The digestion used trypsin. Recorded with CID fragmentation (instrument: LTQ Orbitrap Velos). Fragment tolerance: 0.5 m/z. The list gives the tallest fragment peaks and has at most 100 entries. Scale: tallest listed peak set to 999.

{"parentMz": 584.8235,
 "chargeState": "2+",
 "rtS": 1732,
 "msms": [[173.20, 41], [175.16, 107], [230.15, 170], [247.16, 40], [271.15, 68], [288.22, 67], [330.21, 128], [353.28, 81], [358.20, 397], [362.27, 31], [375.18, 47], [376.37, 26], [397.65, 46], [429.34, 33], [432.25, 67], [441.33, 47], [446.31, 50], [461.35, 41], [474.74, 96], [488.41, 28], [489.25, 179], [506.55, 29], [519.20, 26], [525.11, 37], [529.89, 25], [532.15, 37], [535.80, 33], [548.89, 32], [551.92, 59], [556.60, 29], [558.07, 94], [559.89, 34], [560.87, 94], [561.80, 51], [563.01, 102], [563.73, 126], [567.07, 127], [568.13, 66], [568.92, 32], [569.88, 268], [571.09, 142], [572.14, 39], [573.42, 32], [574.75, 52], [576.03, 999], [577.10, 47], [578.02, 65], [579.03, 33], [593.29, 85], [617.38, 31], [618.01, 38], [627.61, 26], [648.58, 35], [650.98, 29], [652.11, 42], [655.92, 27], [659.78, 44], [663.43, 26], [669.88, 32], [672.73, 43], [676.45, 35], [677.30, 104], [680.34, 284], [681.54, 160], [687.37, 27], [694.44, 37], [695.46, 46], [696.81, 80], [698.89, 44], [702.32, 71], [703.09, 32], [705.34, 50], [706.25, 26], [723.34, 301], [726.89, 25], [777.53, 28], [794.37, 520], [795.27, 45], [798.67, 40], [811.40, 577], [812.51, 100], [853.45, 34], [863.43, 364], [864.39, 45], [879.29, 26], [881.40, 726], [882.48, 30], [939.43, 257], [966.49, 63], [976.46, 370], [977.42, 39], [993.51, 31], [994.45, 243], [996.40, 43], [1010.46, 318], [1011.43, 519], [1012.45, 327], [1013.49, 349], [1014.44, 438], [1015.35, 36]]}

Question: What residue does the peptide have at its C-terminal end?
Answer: R (arginine).

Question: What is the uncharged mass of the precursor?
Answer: 1167.632 Da, i.e. (m/z − 1.00728) × 2.

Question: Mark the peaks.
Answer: 175.16 [y1 +R], 288.22 [y2 +I], 375.18 [y3 +S], 446.31 [y4 +A], 593.29 [y5 +F], 680.34 [y6 +S], 811.40 [y7 +M], 358.20 [b1 +(+229.16)-Q], 489.25 [b2 +M], 723.34 [b4 +SF], 794.37 [b5 +A], 881.40 [b6 +S], 994.45 [b7 +I], 271.15 [y2-NH3], 705.34 [b4-H2O], 863.43 [b6-H2O], 976.46 [b7-H2O], 330.21 [a1], 853.45 [a6], 576.03 [precursor-H2O++], 795.27 [b5 isotope], 812.51 [y7 isotope], 882.48 [b6 isotope]

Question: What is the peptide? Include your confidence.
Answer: (+229.16)-QMSFASIR
Match confidence: firm, 99%

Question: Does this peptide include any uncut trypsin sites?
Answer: Zero.

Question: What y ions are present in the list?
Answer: y1, y2, y3, y4, y5, y6 and y7.

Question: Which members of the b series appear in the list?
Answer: b1, b2, b4, b5, b6 and b7.